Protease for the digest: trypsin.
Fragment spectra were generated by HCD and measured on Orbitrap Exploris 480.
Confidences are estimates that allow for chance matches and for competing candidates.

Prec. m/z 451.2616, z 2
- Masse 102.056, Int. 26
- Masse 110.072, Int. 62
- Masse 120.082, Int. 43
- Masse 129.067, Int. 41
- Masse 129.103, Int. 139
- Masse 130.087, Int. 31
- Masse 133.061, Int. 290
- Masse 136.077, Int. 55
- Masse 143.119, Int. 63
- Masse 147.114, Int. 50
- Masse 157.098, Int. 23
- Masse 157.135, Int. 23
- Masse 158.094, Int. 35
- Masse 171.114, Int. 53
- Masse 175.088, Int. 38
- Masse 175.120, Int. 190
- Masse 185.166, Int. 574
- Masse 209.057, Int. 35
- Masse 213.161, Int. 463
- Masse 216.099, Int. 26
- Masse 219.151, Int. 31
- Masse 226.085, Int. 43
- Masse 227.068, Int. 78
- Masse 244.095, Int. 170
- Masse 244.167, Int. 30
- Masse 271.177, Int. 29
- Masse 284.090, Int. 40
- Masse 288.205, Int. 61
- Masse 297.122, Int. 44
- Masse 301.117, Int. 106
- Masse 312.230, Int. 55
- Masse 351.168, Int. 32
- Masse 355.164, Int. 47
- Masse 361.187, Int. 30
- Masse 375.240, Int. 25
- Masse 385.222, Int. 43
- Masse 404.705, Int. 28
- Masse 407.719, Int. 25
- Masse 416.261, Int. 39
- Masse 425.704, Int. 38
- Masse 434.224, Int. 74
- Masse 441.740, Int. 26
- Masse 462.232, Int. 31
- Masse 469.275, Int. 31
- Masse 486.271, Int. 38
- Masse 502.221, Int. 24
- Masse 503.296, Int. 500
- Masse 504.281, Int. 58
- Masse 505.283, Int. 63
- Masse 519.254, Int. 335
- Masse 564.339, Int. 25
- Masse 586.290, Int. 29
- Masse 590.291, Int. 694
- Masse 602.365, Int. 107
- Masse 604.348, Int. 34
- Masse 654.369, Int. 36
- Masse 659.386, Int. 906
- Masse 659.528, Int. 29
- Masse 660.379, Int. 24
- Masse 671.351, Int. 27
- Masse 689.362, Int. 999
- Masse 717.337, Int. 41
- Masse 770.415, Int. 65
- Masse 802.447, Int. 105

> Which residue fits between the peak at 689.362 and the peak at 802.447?
The two peaks differ by 113.085; this matches leucine or isoleucine (L/I), residue mass 113.084.

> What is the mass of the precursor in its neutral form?
First m/z − 1.00728, then × 2: 900.509 Da.

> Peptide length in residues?
A total of 9 residues.

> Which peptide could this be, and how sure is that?
#1 VLVAGTGER | confident, 99%

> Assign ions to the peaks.
- 175.120: y1
- 361.187: y3
- 462.232: y4
- 519.254: y5
- 590.291: y6
- 689.362: y7
- 802.447: y8
- 213.161: b2
- 312.230: b3
- 158.094: y1-NH3
- 671.351: y7-H2O
- 185.166: a2
- 129.067: internal AG
- 143.119: internal VA-CO
- 171.114: internal VA
- 216.099: internal GTG
- 102.056: Imm-E
Likely co-fragmented peptide: DQGVSQLR, 2+, precursor 451.74. Ions: b2 244.095, y2 288.205, b3 301.117, y3 416.261, y4 503.296, y5 602.365, y6 659.386